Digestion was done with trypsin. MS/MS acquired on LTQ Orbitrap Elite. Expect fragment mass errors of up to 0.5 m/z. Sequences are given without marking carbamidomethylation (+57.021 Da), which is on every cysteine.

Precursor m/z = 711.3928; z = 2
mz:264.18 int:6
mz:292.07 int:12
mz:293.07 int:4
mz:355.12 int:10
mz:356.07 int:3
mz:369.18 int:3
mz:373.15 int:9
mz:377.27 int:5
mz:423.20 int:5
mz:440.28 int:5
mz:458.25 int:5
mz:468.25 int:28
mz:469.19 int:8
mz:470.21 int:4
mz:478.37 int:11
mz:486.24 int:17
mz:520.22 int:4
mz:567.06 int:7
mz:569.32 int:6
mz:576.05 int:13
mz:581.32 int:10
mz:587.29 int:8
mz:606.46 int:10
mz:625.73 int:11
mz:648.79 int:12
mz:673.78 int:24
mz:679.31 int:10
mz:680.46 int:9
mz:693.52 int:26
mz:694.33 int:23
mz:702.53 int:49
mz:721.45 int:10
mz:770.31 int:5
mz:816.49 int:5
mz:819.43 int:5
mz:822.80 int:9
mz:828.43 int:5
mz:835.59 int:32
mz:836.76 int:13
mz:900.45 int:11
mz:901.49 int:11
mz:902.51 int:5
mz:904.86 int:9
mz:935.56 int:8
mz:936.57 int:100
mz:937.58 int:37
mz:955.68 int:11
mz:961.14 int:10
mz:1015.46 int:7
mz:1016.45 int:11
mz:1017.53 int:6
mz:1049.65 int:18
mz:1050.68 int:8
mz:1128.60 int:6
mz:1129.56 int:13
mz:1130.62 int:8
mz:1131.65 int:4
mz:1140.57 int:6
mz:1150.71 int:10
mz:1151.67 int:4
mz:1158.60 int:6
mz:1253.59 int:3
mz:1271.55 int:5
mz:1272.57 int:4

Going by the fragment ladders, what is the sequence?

The precursor m/z of 711.3928 at charge 2+ translates to a neutral mass of 1420.771 Da.

The y-ion series, read from the C-terminus, with a start of 19.018 (water plus a proton):
y2 264.18: +245.16 = possibly M + N
y3 377.27: +113.09 = L/I
y4 478.37: +101.10 = T
y(n) 606.46: +128.09 = possibly K/Q, or A + G
y(n) 721.45: +114.99 = D
y(n) 835.59: +114.14 = N
y(n) 936.57: +100.98 = T
y(n) 1049.65: +113.08 = L/I
y(n) 1150.71: +101.06 = T
Remainder from the last y ion to MH+: 271.07 = possibly D + R

b series, reading in from the N-terminus, initial value a proton (1.007):
b(n) 373.15: +372.14 = a gap consistent with W + W
b(n) 486.24: +113.09 = L/I
b(n) 587.29: +101.05 = T
b(n) 816.49: +229.20 = possibly D + N, or K/Q + T
b(n) 1158.60: +342.11 = possibly R + W
b(n) 1271.55: +112.95 = L/I
Final b -> MH+ less water: 132.22 = a gap, not read here

The steps fix [gap 271.07]TLTND[gap 128.09]TLL[gap 132.22], where a mass stands for residues that they leave open. Each L may be isoleucine.

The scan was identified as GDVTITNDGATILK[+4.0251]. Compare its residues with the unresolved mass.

271.07: GDV, 271.117 by calculation
128.09: GA, 128.059 by calculation
132.22: K[+4.0251], 132.120 by calculation
Peptide mass: 1420.771 Da (calculated).

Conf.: near certain
Peak annotations:
- y(2)+, 264.18
- y(3)+, 377.27
- y(4)+, 478.37
- y(6)+, 606.46
- y(7)+, 721.45
- y(8)+, 835.59
- y(9)+, 936.57
- y(10)+, 1049.65
- y(11)+, 1150.71
- y(11)++, 576.05
- y(12)++, 625.73
- b(4)+, 373.15
- b(5)+, 486.24
- b(6)+, 587.29
- b(8)+, 816.49
- b(12)+, 1158.60
- b(13)+, 1271.55
- b(4)-H2O+, 355.12
- b(5)-H2O+, 468.25
- b(6)-H2O+, 569.32
- b(12)-H2O+, 1140.57
- b(13)-H2O+, 1253.59
- a(5)+, 458.25
- precursor-H2O++, 702.53
- b(4)-H2O+ iso1, 356.07
- b(5)-H2O+ iso1, 469.19
- y(8)+ iso1, 836.76
- y(9)+ iso1, 937.58
- y(10)+ iso1, 1050.68
- y(11)+ iso1, 1151.67
- b(13)+ iso1, 1272.57